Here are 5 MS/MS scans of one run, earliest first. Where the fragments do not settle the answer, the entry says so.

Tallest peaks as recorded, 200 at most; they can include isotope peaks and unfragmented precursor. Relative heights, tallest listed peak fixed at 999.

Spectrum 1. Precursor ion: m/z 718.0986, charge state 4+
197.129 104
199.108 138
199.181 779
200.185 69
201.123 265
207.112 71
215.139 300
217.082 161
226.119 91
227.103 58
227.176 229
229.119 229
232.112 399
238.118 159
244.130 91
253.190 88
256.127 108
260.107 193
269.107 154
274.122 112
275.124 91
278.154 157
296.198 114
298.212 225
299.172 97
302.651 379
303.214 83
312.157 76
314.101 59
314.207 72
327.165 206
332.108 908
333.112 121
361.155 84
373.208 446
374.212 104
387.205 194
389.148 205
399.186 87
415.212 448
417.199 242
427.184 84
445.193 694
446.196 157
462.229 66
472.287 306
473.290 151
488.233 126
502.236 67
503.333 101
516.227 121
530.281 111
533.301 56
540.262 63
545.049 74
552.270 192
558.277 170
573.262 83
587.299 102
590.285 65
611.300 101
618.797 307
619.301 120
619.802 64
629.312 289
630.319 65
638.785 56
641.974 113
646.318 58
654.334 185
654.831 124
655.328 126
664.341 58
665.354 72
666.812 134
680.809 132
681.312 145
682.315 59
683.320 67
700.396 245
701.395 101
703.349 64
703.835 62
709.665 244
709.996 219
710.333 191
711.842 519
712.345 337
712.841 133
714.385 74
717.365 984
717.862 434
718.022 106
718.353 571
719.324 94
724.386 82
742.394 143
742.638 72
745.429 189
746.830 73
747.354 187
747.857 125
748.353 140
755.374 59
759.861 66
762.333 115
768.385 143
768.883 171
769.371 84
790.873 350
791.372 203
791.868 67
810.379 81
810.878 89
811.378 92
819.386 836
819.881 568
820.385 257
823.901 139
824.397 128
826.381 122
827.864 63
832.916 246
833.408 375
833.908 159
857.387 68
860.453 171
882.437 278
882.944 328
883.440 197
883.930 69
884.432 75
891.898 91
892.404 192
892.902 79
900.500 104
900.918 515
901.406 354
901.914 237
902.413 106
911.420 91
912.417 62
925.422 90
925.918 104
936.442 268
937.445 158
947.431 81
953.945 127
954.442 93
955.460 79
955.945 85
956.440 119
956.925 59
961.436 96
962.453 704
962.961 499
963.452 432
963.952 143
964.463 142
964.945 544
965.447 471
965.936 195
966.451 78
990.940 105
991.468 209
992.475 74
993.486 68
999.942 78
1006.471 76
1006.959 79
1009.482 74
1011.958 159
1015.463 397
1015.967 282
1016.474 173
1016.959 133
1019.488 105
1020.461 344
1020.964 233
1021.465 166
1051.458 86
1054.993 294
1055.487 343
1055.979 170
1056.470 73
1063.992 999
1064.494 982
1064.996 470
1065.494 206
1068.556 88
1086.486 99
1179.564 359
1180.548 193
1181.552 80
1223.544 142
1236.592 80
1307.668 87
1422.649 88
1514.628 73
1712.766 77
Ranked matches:
* AIITDDIPTGAYGSAWGSRPSAEHHMK at M+1 (prob. 99%)
Taxon: Echinococcus multilocularis
Fragment matches:
mz,ion
238.12,int(PTG-H2O)
256.13,int(PTG)
278.15,y(2)
298.21,b(3)
314.10,int(TDD-H2O)
327.17,int(PTGA)
332.11,int(TDD)
333.11,int(TDD) 13C
415.21,y(3)
445.19,int(ITDD)
446.20,int(ITDD) 13C
552.27,y(4)
590.29,y(10)++
611.30,b(6)-H2O
618.80,y(11)++
619.30,y(11)++ 13C
619.80,y(11)++ 13C2
629.31,b(6)
630.32,b(6) 13C
681.31,y(5)
682.32,y(5) 13C
709.67,y(20)+++
710.00,y(20)+++ 13C
710.33,y(20)+++ 13C2
711.84,y(12)++
712.35,y(12)++ 13C
712.84,y(12)++ 13C2
724.39,b(7)-H2O
742.39,b(7)
747.35,y(13)++
747.86,y(13)++ 13C
748.35,y(13)++ 13C2
790.87,y(14)++
791.37,y(14)++ 13C
791.87,y(14)++ 13C2
810.38,y(15)-H2O++
810.88,y(15)-NH3++
811.38,y(15)-NH3++ 13C
819.39,y(15)++
819.88,y(15)++ 13C
820.39,y(15)++ 13C2
891.90,y(16)-H2O++
892.40,y(16)-NH3++
892.90,y(16)-NH3++ 13C
900.92,y(16)++
936.44,y(8)
937.45,y(8) 13C
955.95,y(18)-H2O++
956.44,y(18)-NH3++
964.95,y(18)++
965.45,y(18)++ 13C
1006.47,y(19)-H2O++
1006.96,y(19)-NH3++
1015.46,y(19)++
1015.97,y(19)++ 13C
1016.47,y(19)++ 13C2
1054.99,y(20)-H2O++
1055.49,y(20)-H2O++ 13C
1063.99,y(20)++
1064.49,y(20)++ 13C
1065.00,y(20)++ 13C2
1065.49,y(20)++ 13C3
1068.56,b(11)
1179.56,y(10)
1236.59,y(11)
1422.65,y(12)

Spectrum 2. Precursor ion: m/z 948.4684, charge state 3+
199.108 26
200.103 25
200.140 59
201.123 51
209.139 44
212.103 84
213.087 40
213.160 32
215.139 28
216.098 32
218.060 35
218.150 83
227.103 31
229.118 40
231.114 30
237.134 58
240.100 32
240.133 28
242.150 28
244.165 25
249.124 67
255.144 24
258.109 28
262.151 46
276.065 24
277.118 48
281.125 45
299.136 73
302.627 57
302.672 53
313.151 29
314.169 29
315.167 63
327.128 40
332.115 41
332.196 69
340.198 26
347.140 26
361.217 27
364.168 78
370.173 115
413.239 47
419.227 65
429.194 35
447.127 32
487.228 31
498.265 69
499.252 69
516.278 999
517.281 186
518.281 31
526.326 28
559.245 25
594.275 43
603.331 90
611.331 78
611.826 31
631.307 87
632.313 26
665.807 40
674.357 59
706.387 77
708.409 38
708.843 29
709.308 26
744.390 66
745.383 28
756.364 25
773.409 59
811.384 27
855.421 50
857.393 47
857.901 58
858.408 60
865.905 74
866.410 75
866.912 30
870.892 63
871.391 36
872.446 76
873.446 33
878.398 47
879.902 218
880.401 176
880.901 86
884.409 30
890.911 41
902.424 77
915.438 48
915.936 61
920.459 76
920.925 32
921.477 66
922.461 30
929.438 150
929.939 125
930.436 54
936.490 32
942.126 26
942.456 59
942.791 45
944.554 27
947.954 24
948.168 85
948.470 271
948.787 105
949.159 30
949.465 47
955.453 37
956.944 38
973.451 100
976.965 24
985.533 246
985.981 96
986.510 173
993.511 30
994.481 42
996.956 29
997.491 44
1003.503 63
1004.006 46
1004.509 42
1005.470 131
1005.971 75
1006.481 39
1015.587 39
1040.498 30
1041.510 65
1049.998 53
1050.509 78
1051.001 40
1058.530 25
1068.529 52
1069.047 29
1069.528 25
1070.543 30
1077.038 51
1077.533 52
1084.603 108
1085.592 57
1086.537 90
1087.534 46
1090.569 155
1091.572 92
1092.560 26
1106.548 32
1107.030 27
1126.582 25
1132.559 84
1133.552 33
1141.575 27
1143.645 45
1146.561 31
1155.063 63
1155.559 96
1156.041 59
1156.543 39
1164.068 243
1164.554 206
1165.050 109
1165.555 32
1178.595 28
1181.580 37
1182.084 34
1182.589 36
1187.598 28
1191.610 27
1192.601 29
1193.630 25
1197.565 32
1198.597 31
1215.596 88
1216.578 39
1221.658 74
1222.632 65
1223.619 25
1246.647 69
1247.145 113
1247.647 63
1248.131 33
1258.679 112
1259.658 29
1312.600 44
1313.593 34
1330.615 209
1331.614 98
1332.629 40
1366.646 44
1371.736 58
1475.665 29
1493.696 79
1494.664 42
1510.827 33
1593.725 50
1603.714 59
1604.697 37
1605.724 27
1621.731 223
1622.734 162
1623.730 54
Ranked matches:
* ESADRLTEALEDYQHVLQLDPSNAK at M+1 (prob. 99%)
Taxon: Echinococcus multilocularis
Fragment matches:
mz,ion
200.14,y(2)-H2O
201.12,y(2)-NH3
209.14,int(HV-CO)
213.09,int(DP)
213.16,int(VL)
215.14,int(LT)
218.15,y(2)
229.12,int(LD)
237.13,int(HV)
242.15,int(LQ)
281.13,int(PSN-H2O)
299.14,int(PSN)
314.17,int(EAL)
315.17,y(3)-NH3
332.20,y(3)
370.17,int(PSNA)
419.23,y(4)
487.23,b(9)++
498.27,y(5)-H2O
499.25,y(5)-NH3
516.28,y(5)
517.28,y(5) 13C
518.28,y(5) 13C2
559.25,b(5)
611.33,y(11)++
631.31,y(6)
632.31,y(6) 13C
665.81,b(12)++
744.39,y(7)
756.36,b(7)-NH3
811.38,b(14)++
855.42,y(8)-NH3
870.89,b(15)-H2O++
871.39,b(15)-H2O++ 13C
872.45,y(8)
873.45,y(8) 13C
879.90,b(15)++
880.40,b(15)++ 13C
880.90,b(15)++ 13C2
884.41,b(8)-H2O
902.42,b(8)
920.93,b(16)-NH3++
929.44,b(16)++
929.94,b(16)++ 13C
930.44,b(16)++ 13C2
942.13,parent-H2O+++
942.46,parent-NH3+++
942.79,parent-NH3+++ 13C
955.45,b(9)-H2O
973.45,b(9)
976.97,b(17)-H2O++
985.53,y(9)
985.98,b(17)++
1041.51,b(18)-NH3++
1050.00,b(18)++
1068.53,b(10)-H2O
1069.53,b(10)-H2O 13C
1077.04,y(19)-H2O++
1077.53,y(19)-H2O++ 13C
1084.60,y(10)
1086.54,b(10)
1087.53,b(10) 13C
1106.55,b(19)++
1155.06,b(20)-H2O++
1155.56,b(20)-H2O++ 13C
1164.07,b(20)++
1187.60,a(11)
1197.57,b(11)-H2O
1215.60,b(11)
1221.66,y(11)
1312.60,b(12)-H2O
1313.59,b(12)-H2O 13C
1330.62,b(12)
1331.61,b(12) 13C
1475.67,b(13)-H2O
1493.70,b(13)
1603.71,b(14)-H2O
1604.70,b(14)-NH3
1621.73,b(14)
1622.73,b(14) 13C
1623.73,b(14) 13C2

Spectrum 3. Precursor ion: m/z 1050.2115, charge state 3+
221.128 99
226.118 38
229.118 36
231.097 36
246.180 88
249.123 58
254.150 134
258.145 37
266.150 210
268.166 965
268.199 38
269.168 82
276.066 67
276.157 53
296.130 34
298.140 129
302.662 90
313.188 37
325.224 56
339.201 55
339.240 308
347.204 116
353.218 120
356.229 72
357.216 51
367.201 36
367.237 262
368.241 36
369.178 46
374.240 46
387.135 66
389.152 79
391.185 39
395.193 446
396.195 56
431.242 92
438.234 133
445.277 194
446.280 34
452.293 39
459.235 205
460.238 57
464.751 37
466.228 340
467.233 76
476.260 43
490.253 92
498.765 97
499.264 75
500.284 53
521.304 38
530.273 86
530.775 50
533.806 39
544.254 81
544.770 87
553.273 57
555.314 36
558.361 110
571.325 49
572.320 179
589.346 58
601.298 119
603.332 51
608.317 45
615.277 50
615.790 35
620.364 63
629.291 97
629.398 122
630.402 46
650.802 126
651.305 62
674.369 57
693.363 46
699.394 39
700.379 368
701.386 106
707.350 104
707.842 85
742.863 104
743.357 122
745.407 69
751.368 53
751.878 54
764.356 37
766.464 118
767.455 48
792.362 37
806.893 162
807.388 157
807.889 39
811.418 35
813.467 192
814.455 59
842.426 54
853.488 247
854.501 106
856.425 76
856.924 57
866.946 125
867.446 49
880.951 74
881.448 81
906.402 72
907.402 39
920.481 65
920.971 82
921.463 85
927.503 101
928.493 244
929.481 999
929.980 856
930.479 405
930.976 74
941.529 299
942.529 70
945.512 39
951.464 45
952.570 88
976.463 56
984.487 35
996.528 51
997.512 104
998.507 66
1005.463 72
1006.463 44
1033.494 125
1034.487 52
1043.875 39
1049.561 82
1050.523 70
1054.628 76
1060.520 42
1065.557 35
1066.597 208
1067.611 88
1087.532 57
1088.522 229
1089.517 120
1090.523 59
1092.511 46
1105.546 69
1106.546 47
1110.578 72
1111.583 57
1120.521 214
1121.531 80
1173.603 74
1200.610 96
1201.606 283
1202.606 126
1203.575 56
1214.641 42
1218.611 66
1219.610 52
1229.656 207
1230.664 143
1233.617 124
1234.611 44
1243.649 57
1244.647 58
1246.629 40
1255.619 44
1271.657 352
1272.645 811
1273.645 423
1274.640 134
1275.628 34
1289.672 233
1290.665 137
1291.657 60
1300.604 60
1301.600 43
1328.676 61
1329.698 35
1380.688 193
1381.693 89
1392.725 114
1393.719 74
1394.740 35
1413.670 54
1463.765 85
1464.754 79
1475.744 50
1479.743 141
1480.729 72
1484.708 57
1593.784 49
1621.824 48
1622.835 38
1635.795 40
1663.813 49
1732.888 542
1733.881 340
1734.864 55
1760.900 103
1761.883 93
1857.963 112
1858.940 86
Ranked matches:
* QPLHLQIDC[Carbamidomethyl]LAPPAEAYYNVSHALAQVK at M+2 (prob. 99%)
Taxon: Echinococcus multilocularis
Fragment matches:
mz,ion
226.12,b(2)
229.12,int(ID)
246.18,y(2)
266.15,int(APP)
276.07,int(DC[Carbamidomethyl])
298.14,int(PAE)
313.19,int(LAQ)
339.20,b(3)
356.23,y(3)-H2O
357.22,y(3)-NH3
369.18,int(PAEA)
374.24,y(3)
389.15,int(IDC[Carbamidomethyl])
395.19,int(PPAE)
396.20,int(PPAE) 13C
445.28,y(4)
446.28,y(4) 13C
459.24,b(4)-NH3
460.24,b(4)-NH3 13C
464.75,b(8)-NH3++
466.23,int(PPAEA)
467.23,int(PPAEA) 13C
476.26,b(4)
533.81,y(10)++
544.77,b(9)-NH3++
553.27,b(9)++
558.36,y(5)
571.33,b(5)-H2O
572.32,b(5)-NH3
589.35,b(5)
601.30,b(10)-NH3++
629.29,int(PPAEAY)
629.40,y(6)
630.40,y(6) 13C
699.39,b(6)-H2O
700.38,b(6)-NH3
701.39,b(6)-NH3 13C
766.46,y(7)
813.47,b(7)-NH3
842.43,b(15)++
853.49,y(8)
880.95,y(16)++
881.45,y(16)++ 13C
920.48,y(17)-H2O++
920.97,y(17)-NH3++
927.50,b(8)-H2O
928.49,b(8)-NH3
929.48,y(17)++
929.98,y(17)++ 13C
930.48,y(17)++ 13C2
930.98,y(17)++ 13C3
945.51,b(8)
952.57,y(9)
1043.88,parent-NH3+++
1066.60,y(10)
1087.53,b(9)-H2O
1088.52,b(9)-NH3
1089.52,b(9)-NH3 13C
1090.52,b(9)-NH3 13C2
1105.55,b(9)
1106.55,b(9) 13C
1200.61,b(10)-H2O
1201.61,b(10)-NH3
1202.61,b(10)-NH3 13C
1218.61,b(10)
1219.61,b(10) 13C
1229.66,y(11)
1230.66,y(11) 13C
1271.66,b(11)-H2O
1272.65,b(11)-NH3
1273.65,b(11)-NH3 13C
1274.64,b(11)-NH3 13C2
1289.67,b(11)
1290.67,b(11) 13C
1392.73,y(12)
1393.72,y(12) 13C
1463.77,y(13)
1760.90,y(16)
1857.96,y(17)

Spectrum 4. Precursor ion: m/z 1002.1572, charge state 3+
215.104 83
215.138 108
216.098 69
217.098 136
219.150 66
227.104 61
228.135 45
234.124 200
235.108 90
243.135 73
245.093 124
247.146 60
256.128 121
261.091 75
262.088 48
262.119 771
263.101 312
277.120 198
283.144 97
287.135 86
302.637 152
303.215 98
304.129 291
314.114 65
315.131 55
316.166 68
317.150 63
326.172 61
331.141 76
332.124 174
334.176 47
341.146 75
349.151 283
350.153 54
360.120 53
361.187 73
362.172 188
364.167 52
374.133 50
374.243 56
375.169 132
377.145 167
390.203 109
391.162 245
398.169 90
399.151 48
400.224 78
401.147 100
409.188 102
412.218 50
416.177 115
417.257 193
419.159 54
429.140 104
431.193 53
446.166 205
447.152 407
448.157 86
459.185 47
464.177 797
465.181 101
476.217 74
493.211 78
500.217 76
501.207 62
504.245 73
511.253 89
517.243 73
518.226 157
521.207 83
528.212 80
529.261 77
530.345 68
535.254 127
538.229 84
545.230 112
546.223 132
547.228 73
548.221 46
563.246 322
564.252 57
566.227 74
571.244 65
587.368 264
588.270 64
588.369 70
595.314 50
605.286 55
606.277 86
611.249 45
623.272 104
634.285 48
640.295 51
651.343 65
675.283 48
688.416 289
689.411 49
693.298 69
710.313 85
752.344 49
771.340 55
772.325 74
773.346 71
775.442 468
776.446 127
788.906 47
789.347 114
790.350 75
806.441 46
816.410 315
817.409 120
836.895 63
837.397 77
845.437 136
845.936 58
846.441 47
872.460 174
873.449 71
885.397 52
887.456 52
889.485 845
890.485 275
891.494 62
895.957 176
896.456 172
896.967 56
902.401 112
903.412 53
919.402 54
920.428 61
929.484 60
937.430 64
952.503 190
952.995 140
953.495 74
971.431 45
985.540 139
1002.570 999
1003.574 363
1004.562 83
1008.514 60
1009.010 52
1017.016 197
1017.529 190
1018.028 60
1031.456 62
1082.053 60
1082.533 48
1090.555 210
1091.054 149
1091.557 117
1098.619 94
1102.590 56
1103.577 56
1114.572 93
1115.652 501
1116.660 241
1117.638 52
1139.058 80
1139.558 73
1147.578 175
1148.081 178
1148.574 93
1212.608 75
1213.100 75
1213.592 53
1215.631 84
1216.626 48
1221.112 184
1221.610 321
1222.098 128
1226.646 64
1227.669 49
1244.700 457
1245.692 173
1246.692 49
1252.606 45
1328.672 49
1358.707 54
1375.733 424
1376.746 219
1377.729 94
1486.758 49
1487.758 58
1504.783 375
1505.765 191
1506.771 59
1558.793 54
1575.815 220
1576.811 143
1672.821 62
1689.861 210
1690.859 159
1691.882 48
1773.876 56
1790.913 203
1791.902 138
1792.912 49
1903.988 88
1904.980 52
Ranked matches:
* SNFDVFNFELTNAEMEILNSTGLNKR at M+1 (prob. 95%)
Taxon: Echinococcus multilocularis
Fragment matches:
mz,ion
215.10,int(DV)
215.14,int(LT)
216.10,int(TN)
219.15,int(VF-CO)
228.14,int(LN)
234.12,int(NF-CO)
235.11,int(FD-CO)
243.14,int(EL)
247.15,int(VF)
261.09,int(EM)
262.12,int(NF)
263.10,int(FD)
277.12,int(FE)
287.14,int(TNA)
303.22,y(2)
315.13,int(NAE)
331.14,b(3)-H2O
332.12,b(3)-NH3
349.15,b(3)
350.15,b(3) 13C
361.19,int(VFN)
362.17,int(FDV)
377.15,int(NFD)
390.20,int(FEL)
391.16,int(NFE)
409.19,int(FNF)
416.18,int(TNAE)
417.26,y(3)
446.17,b(4)-H2O
447.15,b(4)-NH3
448.16,b(4)-NH3 13C
464.18,b(4)
465.18,b(4) 13C
476.22,int(NFDV)
504.25,int(NFEL)
530.35,y(4)
535.25,a(5)
538.23,int(FNFE)
545.23,b(5)-H2O
546.22,b(5)-NH3
547.23,b(5)-NH3 13C
563.25,b(5)
564.25,b(5) 13C
587.37,y(5)
588.37,y(5) 13C
688.42,y(6)
710.31,b(6)
775.44,y(7)
776.45,y(7) 13C
845.44,y(15)++
845.94,y(15)++ 13C
846.44,y(15)++ 13C2
872.46,y(8)-NH3
889.49,y(8)
890.49,y(8) 13C
891.49,y(8) 13C2
895.96,y(16)++
896.46,y(16)++ 13C
952.50,y(17)++
971.43,b(8)
985.54,y(9)-NH3
1008.51,y(18)-NH3++
1009.01,y(18)-NH3++ 13C
1017.02,y(18)++
1082.05,y(19)-NH3++
1090.56,y(19)++
1091.05,y(19)++ 13C
1091.56,y(19)++ 13C2
1098.62,y(10)-NH3
1115.65,y(10)
1116.66,y(10) 13C
1139.06,y(20)-NH3++
1139.56,y(20)-NH3++ 13C
1147.58,y(20)++
1148.08,y(20)++ 13C
1148.57,y(20)++ 13C2
1212.61,y(21)-NH3++
1213.10,y(21)-NH3++ 13C
1213.59,y(21)-NH3++ 13C2
1221.11,y(21)++
1221.61,y(21)++ 13C
1227.67,y(11)-NH3
1244.70,y(11)
1358.71,y(12)-NH3
1375.73,y(12)
1376.75,y(12) 13C
1486.76,y(13)-H2O
1487.76,y(13)-NH3
1504.78,y(13)
1558.79,y(14)-NH3
1575.82,y(14)
1576.81,y(14) 13C
1672.82,y(15)-NH3
1689.86,y(15)
1690.86,y(15) 13C
1773.88,y(16)-NH3
1790.91,y(16)
1791.90,y(16) 13C
1792.91,y(16) 13C2
1903.99,y(17)
1904.98,y(17) 13C

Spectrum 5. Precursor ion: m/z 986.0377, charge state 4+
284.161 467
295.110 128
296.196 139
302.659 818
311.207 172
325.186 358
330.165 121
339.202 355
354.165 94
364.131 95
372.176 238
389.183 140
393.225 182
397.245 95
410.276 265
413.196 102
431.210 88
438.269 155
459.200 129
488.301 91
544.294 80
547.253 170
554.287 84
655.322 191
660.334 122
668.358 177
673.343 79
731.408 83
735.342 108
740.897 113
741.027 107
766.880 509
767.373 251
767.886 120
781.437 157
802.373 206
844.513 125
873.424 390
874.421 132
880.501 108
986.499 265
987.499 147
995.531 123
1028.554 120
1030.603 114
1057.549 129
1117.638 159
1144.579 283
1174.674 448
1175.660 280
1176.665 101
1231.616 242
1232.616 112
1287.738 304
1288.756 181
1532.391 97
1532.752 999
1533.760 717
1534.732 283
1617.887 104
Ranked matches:
* ITSLEEIYMYSLPIKEAEIVDTLLGSSVLKDEVLK at M+2 (prob. 60%)
Fragment matches:
mz,ion
284.16,b(3)-H2O
397.25,b(4)-H2O
488.30,y(4)
544.29,b(5)
655.32,b(6)-H2O
673.34,b(6)
844.51,y(7)
1030.60,y(9)
1117.64,y(10)
1174.67,y(11)
1287.74,y(12)

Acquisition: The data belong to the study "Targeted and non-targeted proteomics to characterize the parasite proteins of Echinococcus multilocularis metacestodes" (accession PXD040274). Sample source (organism): Echinococcus multilocularis. Recorded for this sample: material: metacestode vesicle tissue; method: nanoLC C18, Q Exactive, data-dependent label-free. Enzymatic digestion was performed using trypsin. Dissociation method: HCD.